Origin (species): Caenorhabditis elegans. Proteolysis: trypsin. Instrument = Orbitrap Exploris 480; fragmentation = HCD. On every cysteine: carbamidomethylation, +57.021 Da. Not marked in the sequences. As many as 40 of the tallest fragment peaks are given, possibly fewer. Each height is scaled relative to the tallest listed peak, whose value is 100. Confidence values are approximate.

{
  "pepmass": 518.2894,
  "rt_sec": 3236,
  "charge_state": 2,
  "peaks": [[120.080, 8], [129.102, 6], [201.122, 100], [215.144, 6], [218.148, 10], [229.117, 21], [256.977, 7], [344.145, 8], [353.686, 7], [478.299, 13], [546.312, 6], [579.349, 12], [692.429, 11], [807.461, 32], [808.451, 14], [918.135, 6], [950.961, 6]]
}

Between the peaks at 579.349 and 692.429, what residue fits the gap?
For a gap of 113.080, the match is leucine or isoleucine (L/I), with residue mass 113.084.

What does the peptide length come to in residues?
9 residues long.

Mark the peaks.
218.15 -> y2, 478.30 -> y4, 579.35 -> y5, 692.43 -> y6, 807.46 -> y7, 229.12 -> b2, 344.15 -> b3, 129.10 -> y1-18, 201.12 -> a2, 120.08 -> imm(F)

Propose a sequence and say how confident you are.
DLDLTFLAK (confidence 99%)

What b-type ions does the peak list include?
b2 and b3.

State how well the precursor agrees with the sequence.
Against the calculated m/z of 518.2897, the error is -0.5 ppm.

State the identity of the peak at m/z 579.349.
m/z 579.349 = y5; the last 5 residues (TFLAK), charge 1+.